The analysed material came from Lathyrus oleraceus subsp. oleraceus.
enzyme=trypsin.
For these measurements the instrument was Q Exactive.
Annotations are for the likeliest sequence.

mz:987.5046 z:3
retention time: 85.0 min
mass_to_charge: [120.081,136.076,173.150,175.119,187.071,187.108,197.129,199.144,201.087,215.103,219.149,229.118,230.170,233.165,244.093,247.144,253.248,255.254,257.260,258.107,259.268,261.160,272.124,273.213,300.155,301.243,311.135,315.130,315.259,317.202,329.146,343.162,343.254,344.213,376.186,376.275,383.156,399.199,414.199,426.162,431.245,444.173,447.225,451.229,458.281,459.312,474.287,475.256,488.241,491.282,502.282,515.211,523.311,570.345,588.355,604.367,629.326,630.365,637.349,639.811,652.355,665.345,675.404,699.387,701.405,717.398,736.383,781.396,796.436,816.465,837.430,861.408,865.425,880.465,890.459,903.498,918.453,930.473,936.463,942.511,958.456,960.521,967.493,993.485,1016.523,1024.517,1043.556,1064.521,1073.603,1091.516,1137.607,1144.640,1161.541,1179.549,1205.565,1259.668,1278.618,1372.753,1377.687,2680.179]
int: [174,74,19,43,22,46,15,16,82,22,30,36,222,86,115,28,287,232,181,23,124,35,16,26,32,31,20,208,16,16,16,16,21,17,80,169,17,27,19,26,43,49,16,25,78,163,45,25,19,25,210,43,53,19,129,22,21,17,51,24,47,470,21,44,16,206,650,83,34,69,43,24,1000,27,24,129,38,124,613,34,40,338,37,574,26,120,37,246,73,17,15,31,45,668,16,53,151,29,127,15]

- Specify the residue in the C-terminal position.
  Lysine [K].

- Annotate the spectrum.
  376.28 → y1 +K(+229.16)
523.31 → y2 +M(+15.99)
652.36 → y3 +E
781.40 → y4 +E
880.47 → y5 +V
967.49 → y6 +S
1024.52 → y7 +G
1137.61 → y8 +L
317.20 → b1 +(+229.16)-S
431.25 → b2 +N
502.28 → b3 +A
665.35 → b4 +Y
736.38 → b5 +A
865.43 → b6 +E
936.46 → b7 +A
993.49 → b8 +G
1064.52 → b9 +A
1179.55 → b10 +D
1278.62 → b11 +V
1377.69 → b12 +V
459.31 → y2-64
588.36 → y3-64
717.40 → y4-64
816.47 → y5-64
903.50 → y6-64
960.52 → y7-64
1073.60 → y8-64
1144.64 → y9-64
1259.67 → y10-64
1372.75 → y11-64
918.45 → b7-18
1161.54 → b10-18
474.29 → a3
637.35 → a4
837.43 → a6
187.07 → internal-AD
187.11 → internal-SV
199.14 → internal-VV
201.09 → internal-AE
215.10 → internal-DV
219.15 → internal-VF-28
229.12 → internal-ID
233.17 → internal-FI-28
244.09 → internal-GAD
247.14 → internal-VF
258.11 → internal-EAG
261.16 → internal-FI
272.12 → internal-AEA
300.16 → internal-IDA
315.13 → internal-AGAD
329.15 → internal-AEAG
343.16 → internal-GADV
376.19 → internal-FID
447.23 → internal-FIDA
475.26 → internal-VFID
120.08 → imm. F
136.08 → imm. Y
230.17 → tag ion

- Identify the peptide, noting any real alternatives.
  (+229.16)-SNAYAEAGADVVFIDALGSVEEM(+15.99)K(+229.16)
Confidence: firm

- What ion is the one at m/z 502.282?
  Ion b3 is the peak at m/z 502.282: the first 3 residues (SNA), charge 1+.

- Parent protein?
  Isocitrate lyase (KIW84_036285, A0A9D4Y472, Pisum sativum), residues 182 to 205.

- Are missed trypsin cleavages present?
  No.